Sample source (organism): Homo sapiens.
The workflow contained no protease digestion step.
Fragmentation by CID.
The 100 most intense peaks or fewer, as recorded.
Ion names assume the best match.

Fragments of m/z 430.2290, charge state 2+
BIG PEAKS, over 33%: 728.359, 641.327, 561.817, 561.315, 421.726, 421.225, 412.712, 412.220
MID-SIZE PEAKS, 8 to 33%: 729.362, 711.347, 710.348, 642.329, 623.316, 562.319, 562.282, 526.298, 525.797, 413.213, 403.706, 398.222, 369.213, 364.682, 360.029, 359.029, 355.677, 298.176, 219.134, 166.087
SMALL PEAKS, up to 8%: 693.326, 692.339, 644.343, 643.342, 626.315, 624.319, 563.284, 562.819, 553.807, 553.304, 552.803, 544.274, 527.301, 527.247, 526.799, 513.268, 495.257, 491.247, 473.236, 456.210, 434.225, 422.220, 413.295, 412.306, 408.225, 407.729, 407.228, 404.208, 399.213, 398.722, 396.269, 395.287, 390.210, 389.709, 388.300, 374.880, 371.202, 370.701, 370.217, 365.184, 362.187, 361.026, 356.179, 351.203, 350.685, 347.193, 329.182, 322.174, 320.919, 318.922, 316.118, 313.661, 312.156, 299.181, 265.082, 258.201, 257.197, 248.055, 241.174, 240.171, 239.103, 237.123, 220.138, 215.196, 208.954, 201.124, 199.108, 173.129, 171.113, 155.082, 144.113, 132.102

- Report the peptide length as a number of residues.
  Number of residues: 9.

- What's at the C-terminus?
  Residue: leucine or isoleucine (L/I).

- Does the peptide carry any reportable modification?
  Modifications to report: none.

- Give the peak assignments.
  m/z 728.359: b8
m/z 421.225: p-18^2
m/z 412.220: int. PVAGS
m/z 641.327: b7
m/z 219.134: y2
m/z 710.348: b8-18
m/z 729.362: b8 M+1
m/z 298.176: b3
m/z 642.329: b7 M+1
m/z 562.282: y6
m/z 623.316: b7-18
m/z 369.213: b4
m/z 711.347: b8-18 M+1
m/z 544.274: y6-18
m/z 132.102: y1
m/z 643.342: y7-18
m/z 473.236: y5-18
m/z 408.225: b5-18
m/z 199.108: b2
m/z 491.247: y5
m/z 201.124: y2-18
m/z 434.225: y4
m/z 513.268: b6
m/z 563.284: y6 M+1
m/z 624.319: b7-18 M+1
m/z 171.113: a2
m/z 220.138: y2 M+1
m/z 299.181: b3 M+1
m/z 347.193: y3
m/z 351.203: b4-18
m/z 370.217: b4 M+1
m/z 644.343: y7-18 M+1
m/z 329.182: y3-18
m/z 495.257: b6-18

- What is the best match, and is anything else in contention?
  TPVAGSQSL
P(correct): 99%

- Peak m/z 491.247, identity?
  The peak at m/z 491.247 is the ion y5, which here means the last 5 residues (GSQSL), charge 1+.

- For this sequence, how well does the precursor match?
  The m/z should be 430.2296 in theory, so the error is -1.5 ppm.